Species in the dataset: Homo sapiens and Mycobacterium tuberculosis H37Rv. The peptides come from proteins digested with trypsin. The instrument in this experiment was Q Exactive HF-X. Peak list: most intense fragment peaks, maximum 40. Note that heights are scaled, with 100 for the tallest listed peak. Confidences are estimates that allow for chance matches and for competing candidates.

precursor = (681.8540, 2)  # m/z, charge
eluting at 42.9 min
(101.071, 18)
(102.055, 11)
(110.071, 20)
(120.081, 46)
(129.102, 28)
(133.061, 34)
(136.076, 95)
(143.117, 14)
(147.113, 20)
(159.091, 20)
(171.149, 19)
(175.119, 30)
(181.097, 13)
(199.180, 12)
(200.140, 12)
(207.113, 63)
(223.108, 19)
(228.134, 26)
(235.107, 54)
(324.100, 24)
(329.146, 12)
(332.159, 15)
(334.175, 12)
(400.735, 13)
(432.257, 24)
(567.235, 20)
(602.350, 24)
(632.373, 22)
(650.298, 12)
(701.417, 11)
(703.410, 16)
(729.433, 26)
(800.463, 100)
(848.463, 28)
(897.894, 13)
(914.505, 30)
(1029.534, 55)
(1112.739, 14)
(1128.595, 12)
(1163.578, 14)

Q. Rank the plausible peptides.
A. SFVDNPASIAVSR
Confidence: near certain, 99%

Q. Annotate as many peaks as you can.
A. y1 175.119; y4 432.257; y6 632.373; y7 703.410; y8 800.463; y8++ 400.735; y9 914.505; y10 1029.534; y11 1128.595; b2 235.107; b3 334.175; a2 207.113; int VDN 329.146; F immonium 120.081

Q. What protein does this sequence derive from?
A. Acetyl- and succinyl-CoA transferase Rv0802c (Rv0802c, P9WQG7, Mycobacterium tuberculosis), residues 147 to 159.

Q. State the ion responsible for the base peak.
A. The ion y8 accounts for m/z 800.463: the last 8 residues (PASIAVSR), charge 1+.

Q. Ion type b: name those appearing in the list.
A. b2 and b3.

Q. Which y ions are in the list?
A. y1, y4, y6, y7, y8, y9, y10 and y11.